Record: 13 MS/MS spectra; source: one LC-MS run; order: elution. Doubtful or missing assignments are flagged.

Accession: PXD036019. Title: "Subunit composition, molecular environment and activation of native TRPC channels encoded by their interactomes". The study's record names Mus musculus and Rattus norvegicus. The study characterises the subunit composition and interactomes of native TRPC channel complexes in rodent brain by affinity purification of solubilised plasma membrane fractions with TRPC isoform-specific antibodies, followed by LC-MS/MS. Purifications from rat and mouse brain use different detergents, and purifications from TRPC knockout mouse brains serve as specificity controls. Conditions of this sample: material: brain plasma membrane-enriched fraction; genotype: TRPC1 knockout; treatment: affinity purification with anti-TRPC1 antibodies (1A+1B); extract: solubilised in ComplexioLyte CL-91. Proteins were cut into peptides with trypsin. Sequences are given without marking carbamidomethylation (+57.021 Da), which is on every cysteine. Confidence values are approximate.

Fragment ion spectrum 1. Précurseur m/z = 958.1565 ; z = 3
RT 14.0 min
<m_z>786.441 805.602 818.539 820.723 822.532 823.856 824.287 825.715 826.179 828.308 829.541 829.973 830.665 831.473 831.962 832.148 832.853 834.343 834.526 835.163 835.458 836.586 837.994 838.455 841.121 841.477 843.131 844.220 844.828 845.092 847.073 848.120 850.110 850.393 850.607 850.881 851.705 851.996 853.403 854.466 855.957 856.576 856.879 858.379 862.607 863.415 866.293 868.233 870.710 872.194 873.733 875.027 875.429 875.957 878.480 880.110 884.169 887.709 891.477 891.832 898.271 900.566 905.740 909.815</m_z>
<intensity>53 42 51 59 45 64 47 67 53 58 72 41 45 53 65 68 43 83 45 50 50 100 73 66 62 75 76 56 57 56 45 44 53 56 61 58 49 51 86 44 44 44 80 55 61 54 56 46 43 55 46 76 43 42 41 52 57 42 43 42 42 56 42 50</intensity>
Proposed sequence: unknown

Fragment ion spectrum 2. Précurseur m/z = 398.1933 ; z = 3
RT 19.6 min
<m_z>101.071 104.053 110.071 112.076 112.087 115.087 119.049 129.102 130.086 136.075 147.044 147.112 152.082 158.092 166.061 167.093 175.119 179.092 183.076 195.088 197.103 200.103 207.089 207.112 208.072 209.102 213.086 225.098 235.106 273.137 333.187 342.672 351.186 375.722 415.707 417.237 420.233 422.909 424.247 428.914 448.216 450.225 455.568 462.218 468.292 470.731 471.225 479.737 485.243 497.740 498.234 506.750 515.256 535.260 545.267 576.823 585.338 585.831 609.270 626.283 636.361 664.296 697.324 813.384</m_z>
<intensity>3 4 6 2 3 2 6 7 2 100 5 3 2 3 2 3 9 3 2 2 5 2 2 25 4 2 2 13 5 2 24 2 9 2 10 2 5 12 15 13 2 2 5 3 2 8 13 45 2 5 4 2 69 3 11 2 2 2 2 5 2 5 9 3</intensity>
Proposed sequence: YAQERPDTGR
Confidence: 0.95
Stretches of unproven order: T8-G9
Assignments: 101.071 imm(Q), 112.087 imm(R-NH3), 136.075 imm(Y), 158.092 y1-NH3, 175.119 y1, 200.103 internal AQ, 207.112 a2, 213.086 internal PD, 235.106 b2, 273.137 y5++, 333.187 y3, 342.672 y6-NH3++, 351.186 y6++, 415.707 y7++, 448.216 y4, 470.731 y8-H2O++, 471.225 y8-NH3++, 479.737 y8++, 485.243 internal AQER, 498.234 internal ERPD, 506.750 y9-NH3++, 515.256 y9++, 545.267 y5, 813.384 y7-NH3

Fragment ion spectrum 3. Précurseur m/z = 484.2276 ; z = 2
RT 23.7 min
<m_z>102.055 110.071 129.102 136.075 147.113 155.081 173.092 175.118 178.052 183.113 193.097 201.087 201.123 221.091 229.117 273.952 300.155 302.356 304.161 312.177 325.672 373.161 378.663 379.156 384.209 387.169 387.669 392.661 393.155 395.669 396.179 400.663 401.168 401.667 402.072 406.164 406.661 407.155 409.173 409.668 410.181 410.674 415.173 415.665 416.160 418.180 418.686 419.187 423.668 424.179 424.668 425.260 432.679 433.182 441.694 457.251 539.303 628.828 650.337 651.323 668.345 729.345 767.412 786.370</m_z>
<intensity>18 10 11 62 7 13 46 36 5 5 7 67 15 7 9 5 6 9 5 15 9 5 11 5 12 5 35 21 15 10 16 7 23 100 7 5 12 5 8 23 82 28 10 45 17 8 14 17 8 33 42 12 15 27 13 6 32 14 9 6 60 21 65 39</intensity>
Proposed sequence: unknown

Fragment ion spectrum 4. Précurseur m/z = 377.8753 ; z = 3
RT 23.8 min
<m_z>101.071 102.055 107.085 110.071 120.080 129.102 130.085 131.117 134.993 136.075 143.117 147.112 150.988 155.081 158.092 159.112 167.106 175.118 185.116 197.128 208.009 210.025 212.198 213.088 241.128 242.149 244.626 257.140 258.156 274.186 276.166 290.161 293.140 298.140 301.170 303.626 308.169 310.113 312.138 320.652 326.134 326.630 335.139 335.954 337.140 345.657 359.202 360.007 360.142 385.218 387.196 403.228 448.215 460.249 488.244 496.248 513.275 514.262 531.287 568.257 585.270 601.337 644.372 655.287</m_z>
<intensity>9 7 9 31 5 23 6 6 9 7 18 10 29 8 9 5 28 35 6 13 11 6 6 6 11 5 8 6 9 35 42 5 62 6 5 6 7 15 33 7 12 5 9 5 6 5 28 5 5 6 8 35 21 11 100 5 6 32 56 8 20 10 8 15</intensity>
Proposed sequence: LSGRTEELAR
Confidence: 0.75
Competing matches: something unlisted (0.25)
Assignments: 102.055 imm(E), 158.092 y1-NH3, 175.118 y1, 258.156 b5++, 387.196 b7++

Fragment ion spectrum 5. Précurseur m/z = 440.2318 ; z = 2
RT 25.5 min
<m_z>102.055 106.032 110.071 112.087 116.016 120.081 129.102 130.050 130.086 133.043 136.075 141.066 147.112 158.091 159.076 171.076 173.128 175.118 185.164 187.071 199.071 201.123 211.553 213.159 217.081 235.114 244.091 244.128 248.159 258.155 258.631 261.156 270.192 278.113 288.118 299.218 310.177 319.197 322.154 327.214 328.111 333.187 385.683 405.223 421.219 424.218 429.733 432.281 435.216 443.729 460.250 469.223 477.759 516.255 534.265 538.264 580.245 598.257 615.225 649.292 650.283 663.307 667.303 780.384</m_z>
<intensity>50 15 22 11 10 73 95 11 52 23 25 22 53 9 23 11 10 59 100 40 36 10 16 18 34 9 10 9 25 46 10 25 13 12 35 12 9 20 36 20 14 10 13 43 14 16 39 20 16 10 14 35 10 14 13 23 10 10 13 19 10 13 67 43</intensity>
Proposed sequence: VLENYNK
Confidence: 0.95
Stretches of unproven order: none
Assignments: 102.055 imm(E), 129.102 y1-H2O, 130.086 y1-NH3, 136.075 imm(Y), 147.112 y1, 185.164 a2, 213.159 b2, 244.128 y2-NH3, 261.156 y2, 424.218 y3, 538.264 y4, 649.292 y5-H2O, 650.283 y5-NH3, 667.303 y5, 780.384 y6

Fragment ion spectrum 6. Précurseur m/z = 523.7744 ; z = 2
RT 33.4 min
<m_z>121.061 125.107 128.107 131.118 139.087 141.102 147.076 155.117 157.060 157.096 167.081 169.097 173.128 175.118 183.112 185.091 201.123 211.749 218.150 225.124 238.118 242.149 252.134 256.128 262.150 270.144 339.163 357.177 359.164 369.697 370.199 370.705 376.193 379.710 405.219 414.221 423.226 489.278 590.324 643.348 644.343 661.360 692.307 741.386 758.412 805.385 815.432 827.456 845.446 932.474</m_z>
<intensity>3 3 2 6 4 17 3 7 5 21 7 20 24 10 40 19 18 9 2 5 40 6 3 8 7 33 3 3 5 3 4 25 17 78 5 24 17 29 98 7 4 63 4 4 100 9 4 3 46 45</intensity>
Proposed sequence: none found
Several fragments fit a peptide of similar m/z: LSSPATLNSR (2+, m/z 523.28): 175.118 y1, 201.123 b2, 262.150 y2, 376.193 y3, 489.278 y4, 590.324 y5, 661.360 y6, 758.412 y7, 845.446 y8, 932.474 y9

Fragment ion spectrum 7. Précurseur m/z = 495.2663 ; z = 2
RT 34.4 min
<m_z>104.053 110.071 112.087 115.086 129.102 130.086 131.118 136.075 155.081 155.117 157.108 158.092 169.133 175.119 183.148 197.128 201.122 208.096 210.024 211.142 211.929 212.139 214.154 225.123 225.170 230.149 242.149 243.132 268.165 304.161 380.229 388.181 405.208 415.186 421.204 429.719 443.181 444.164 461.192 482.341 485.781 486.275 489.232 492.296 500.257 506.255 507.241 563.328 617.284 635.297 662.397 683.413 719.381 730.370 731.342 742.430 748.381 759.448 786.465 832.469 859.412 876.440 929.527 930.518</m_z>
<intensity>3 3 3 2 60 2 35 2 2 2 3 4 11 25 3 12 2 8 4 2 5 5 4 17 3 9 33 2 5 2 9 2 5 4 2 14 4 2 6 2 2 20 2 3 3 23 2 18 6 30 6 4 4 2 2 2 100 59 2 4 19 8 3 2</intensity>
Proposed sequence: LQLETTER
Confidence: 0.99
Stretches of unproven order: none
Assignments: 112.087 imm(R-NH3), 157.108 y1-H2O, 158.092 y1-NH3, 175.119 y1, 214.154 a2, 225.123 b2-NH3, 242.149 b2, 243.132 internal LE, 304.161 y2, 388.181 y3-NH3, 405.208 y3, 429.719 y7-H2O++, 461.192 internal ETTE, 489.232 y4-NH3, 506.255 y4, 617.284 y5-H2O, 635.297 y5, 730.370 y6-H2O, 748.381 y6, 859.412 y7-NH3, 876.440 y7

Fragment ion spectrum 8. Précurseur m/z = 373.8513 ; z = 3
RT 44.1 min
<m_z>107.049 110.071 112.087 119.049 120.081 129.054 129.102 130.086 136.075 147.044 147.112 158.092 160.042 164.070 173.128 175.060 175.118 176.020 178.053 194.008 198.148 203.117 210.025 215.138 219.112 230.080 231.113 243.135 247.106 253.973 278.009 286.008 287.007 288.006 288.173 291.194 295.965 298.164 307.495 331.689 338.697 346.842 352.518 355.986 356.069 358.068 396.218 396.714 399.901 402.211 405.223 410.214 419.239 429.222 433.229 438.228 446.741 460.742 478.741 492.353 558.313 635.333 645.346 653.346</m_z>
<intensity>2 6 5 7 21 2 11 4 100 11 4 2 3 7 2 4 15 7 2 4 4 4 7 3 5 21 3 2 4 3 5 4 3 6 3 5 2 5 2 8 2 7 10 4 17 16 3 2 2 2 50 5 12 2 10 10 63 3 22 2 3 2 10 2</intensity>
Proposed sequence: YM[+15.9949]FSRPFR
Confidence: 0.95
Stretches of unproven order: P6-F7
Assignments: 112.087 imm(R-NH3), 120.081 imm(F), 136.075 imm(Y), 158.092 y1-NH3, 175.118 y1, 247.106 b2-CH4SO, 288.173 y4++, 331.689 y5++, 352.518 prec-CH4SO+++, 396.218 y6-H2O++, 396.714 y6-NH3++, 402.211 y3-NH3, 405.223 y6++, 419.239 y3, 446.741 y7-CH4SO++, 478.741 y7++, 558.313 y4-NH3, 645.346 y5-NH3

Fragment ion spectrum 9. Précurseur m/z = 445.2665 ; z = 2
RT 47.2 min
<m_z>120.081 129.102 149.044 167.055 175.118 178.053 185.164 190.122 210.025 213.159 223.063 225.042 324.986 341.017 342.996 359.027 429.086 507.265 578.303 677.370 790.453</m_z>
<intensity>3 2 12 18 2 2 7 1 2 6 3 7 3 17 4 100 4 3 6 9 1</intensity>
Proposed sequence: VLVAFGQR
Confidence: 0.95
Stretches of unproven order: F5-Q7
Assignments: 120.081 imm(F), 175.118 y1, 185.164 a2, 213.159 b2, 507.265 y4, 578.303 y5, 677.370 y6, 790.453 y7

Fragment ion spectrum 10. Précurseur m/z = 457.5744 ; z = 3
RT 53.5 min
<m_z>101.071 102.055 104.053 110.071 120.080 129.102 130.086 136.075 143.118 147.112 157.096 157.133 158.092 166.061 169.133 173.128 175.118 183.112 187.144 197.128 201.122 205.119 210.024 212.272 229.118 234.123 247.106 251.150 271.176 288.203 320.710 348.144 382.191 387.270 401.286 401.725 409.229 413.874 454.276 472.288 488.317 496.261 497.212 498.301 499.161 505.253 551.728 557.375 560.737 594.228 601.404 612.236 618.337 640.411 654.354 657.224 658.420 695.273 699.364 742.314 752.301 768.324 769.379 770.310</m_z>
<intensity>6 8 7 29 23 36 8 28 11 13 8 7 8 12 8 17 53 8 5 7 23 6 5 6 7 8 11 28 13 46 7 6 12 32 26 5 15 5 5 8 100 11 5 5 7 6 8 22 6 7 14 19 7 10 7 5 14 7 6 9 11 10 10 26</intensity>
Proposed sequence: IHMDDTGLTVLR
Confidence: 0.99
Stretches of unproven order: I1-H2
Assignments: 104.053 imm(M), 110.071 imm(H), 158.092 y1-NH3, 173.128 internal TV-CO, 175.118 y1, 183.112 internal TV-H2O, 201.122 internal TV, 251.150 b2, 271.176 y2-NH3, 288.203 y2, 320.710 y6-H2O++, 348.144 b6-H2O++, 382.191 b3, 387.270 y3, 488.317 y4, 497.212 b4, 499.161 internal HMDD, 594.228 b5-H2O, 601.404 y5, 612.236 b5, 640.411 y6-H2O, 658.420 y6, 695.273 b6-H2O, 742.314 a7, 752.301 b7-H2O, 770.310 b7

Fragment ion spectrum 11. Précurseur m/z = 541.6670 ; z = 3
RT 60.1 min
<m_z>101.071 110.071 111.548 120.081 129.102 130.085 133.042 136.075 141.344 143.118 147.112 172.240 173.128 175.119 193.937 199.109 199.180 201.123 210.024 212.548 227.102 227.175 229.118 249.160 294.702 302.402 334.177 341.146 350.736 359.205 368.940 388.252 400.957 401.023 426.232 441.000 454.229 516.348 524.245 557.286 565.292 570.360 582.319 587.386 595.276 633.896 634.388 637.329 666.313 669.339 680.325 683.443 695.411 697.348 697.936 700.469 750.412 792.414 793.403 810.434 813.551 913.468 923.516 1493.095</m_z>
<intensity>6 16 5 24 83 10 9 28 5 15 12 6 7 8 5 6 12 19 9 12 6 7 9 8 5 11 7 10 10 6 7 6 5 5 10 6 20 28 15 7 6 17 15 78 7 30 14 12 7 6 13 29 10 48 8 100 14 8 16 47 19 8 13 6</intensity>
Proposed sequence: unknown

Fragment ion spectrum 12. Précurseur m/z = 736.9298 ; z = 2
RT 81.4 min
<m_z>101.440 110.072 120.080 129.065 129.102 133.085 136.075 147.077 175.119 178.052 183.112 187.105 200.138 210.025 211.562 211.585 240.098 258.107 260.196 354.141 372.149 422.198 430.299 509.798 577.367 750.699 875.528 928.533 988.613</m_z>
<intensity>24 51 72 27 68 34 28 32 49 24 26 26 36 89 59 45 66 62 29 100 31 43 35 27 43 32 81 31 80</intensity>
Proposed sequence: EQNILAQVFGILK
Confidence: 0.95
Stretches of unproven order: E1-Q2, A6-V8, G10-I11, L12-K13
Assignments: 120.080 imm(F), 129.102 y1-H2O, 240.098 b2-H2O, 258.107 b2, 260.196 y2, 354.141 b3-H2O, 372.149 b3, 430.299 y4, 577.367 y5, 875.528 y8, 988.613 y9

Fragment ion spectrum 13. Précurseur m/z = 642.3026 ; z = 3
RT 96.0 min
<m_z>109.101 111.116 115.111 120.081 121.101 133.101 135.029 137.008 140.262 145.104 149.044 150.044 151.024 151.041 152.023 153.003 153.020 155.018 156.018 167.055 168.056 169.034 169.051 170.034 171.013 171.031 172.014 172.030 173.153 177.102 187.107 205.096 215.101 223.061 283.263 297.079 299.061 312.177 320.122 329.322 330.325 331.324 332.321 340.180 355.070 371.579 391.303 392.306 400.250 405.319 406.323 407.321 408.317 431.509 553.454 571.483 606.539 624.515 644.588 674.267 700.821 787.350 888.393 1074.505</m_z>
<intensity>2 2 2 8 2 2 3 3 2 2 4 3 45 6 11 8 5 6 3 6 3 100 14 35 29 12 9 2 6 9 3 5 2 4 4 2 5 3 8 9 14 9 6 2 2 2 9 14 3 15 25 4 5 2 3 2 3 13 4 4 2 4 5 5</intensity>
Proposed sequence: no peptide assigned